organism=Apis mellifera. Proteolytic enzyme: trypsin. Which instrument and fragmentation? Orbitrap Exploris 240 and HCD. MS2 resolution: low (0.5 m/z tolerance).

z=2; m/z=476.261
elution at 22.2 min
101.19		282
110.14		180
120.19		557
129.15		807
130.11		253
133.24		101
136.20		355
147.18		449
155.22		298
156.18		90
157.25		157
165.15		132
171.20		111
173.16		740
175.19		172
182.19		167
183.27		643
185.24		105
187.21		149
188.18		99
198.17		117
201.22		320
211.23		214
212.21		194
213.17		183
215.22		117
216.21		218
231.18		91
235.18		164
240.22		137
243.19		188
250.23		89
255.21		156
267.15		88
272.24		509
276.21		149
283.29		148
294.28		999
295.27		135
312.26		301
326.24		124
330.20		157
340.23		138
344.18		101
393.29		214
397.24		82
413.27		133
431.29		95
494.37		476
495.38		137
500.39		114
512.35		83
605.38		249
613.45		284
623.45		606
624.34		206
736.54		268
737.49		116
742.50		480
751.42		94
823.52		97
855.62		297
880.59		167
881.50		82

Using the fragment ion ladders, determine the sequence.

Taking the precursor at m/z 476.261 with its charge of 2+, we get a neutral mass of 950.507 Da.

y ions: C-terminus first, starting mass water plus a proton (19.018):
y1 147.18: +128.16 = K/Q
y2 294.28: +147.10 = F
y3 393.29: +99.01 = V
y4 494.37: +101.08 = T
y5 623.45: +129.08 = E
y6 736.54: +113.09 = L/I
y7 823.52: +86.98 = S
y8 880.59: +57.07 = G
Step from the final y ion to the whole peptide (MH+): 70.92 = A

b ions, from the N-terminus, starting at a proton (1.007):
b? 129.15: +128.14 = possibly K/Q, or A + G
b? 216.21: +87.06 = S

The spectrum is assigned to AGSLETVFK, calculated mass 950.507 Da. The ladders do not distinguish L from I or K from Q.

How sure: 99%
Assignments: a2 = 101.19; F immonium = 120.19; b2 = 129.15; y1 = 147.18; b3-H2O = 198.17; b3 = 216.21; y2-H2O = 276.21; y2 = 294.28; y5^2 = 312.26; y3 = 393.29; y4 = 494.37; y4 isotope = 495.38; y5-H2O = 605.38; y5 = 623.45; y5 isotope = 624.34; y6 = 736.54; y6 isotope = 737.49; y7 = 823.52; y8 = 880.59; y8 isotope = 881.50